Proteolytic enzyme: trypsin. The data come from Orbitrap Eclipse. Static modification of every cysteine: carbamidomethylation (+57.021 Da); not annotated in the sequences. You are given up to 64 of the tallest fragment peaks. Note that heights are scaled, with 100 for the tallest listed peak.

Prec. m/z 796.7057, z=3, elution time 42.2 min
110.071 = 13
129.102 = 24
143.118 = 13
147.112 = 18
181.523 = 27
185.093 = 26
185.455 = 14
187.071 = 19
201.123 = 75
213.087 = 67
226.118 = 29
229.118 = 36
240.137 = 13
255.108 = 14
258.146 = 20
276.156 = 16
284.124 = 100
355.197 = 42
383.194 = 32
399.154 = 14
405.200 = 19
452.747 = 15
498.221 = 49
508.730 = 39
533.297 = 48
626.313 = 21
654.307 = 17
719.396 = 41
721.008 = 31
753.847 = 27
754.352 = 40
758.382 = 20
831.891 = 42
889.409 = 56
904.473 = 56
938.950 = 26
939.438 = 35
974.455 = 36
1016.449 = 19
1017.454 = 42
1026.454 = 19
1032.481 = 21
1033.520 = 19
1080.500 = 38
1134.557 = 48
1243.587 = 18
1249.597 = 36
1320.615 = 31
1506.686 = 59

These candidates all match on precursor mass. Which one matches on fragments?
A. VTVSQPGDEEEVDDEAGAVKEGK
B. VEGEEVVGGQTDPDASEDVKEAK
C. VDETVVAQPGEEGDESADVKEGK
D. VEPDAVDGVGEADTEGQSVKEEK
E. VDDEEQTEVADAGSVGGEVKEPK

D

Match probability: 99%
Ion assignments: int(PDA) at 284.124, a2 at 201.123, int(PD) at 213.087, y14 at 1506.686, y8 at 904.473, y17(2+) at 889.409, int(PDAVD) at 498.221, y4 at 533.297, y10 at 1134.557, y16(2+) at 831.891, y6 at 719.396, y14(2+)+i at 754.352, y21(2+) at 1080.500, b2 at 229.118, y11 at 1249.597, y19(2+) at 974.455, b10 at 939.438, int(PDAV) at 383.194, y12 at 1320.615, y14(2+) at 753.847, int(PD-CO) at 185.093, y18(2+) at 938.950, y1-H2O at 129.102, y2-H2O at 258.146, y9 at 1033.520, int(DA) at 187.071, y3 at 405.200, y1 at 147.112, y2 at 276.156, y8(2+) at 452.747